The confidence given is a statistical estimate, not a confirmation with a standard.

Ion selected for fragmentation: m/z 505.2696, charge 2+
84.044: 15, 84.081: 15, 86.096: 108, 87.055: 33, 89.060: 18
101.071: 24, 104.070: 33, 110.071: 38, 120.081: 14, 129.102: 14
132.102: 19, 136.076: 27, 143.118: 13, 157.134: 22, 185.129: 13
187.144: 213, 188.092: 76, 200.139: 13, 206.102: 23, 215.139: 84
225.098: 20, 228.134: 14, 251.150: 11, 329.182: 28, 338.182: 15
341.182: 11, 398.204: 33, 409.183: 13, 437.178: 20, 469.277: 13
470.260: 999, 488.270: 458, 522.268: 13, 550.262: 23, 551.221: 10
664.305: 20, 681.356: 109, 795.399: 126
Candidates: {"TLNPDSHLI": "98%"}
Modifications: none; Molecular formula: C44H72N12O15; Monoisotopic mass: 1008.5240 Da; Precursor mass error: +0.6 ppm; Explained intensity: 32%; Bonds covered: 4 of 8; Observed mass: 1008.525 Da; Residues whose order the peaks leave open: T1-L2, P4-D5, S6-L8
Peak labels: [(187.144, "a(2)"), (795.399, "y(7)"), (681.356, "y(6)"), (86.096, "imm. L/I"), (215.139, "b(2)"), (110.071, "imm. H"), (398.204, "y(7)++"), (87.055, "imm. N"), (329.182, "b(3)"), (550.262, "internal PDSHL"), (437.178, "internal PDSH"), (132.102, "y(1)"), (338.182, "internal SHL"), (469.277, "y(4)"), (341.182, "y(6)++")]

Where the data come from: Sample from Homo sapiens. Experimental condition: run type: fraction series; strain: SK-N-MC expressing HLA-A*02:01; material: cells; health: Ewing sarcoma; treatment: interferon gamma; dose: 100 IU/mL; time: 24 h; extract: HLA class I peptides (bb7.2 immunoprecipitation); fraction: 8. Enzyme field: none; sample not digested. Setup: Orbitrap Fusion, HCD.